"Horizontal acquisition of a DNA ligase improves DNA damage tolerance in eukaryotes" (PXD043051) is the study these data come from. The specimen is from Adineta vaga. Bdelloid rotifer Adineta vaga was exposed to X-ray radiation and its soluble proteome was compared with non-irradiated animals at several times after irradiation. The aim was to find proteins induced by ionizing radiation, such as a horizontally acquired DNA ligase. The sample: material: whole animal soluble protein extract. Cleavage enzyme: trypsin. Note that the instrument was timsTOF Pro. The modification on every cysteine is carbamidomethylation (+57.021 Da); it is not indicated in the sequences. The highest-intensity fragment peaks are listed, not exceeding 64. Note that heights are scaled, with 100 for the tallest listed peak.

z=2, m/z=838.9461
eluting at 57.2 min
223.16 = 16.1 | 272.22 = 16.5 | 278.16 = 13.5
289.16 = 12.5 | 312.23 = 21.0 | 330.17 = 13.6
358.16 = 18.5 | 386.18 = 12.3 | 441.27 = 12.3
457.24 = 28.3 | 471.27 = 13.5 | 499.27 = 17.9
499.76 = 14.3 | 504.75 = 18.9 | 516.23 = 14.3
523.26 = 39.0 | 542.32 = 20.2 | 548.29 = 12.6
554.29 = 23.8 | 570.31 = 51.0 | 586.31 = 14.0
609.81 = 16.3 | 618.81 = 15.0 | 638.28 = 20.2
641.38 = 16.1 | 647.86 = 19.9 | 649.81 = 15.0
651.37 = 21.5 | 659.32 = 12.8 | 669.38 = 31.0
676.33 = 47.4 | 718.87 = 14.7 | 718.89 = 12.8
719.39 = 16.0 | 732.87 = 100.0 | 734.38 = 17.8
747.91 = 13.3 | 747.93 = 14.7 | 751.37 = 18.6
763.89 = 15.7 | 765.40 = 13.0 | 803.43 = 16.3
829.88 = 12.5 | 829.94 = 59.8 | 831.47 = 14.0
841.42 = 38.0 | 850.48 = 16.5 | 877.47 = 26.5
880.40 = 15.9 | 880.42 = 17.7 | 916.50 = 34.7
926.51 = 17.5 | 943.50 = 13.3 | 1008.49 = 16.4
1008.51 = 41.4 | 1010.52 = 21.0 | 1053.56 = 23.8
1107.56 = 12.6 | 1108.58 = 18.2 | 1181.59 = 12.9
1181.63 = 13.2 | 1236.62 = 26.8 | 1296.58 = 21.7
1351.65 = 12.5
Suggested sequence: unidentified
Measured neutral mass: 1675.878 Da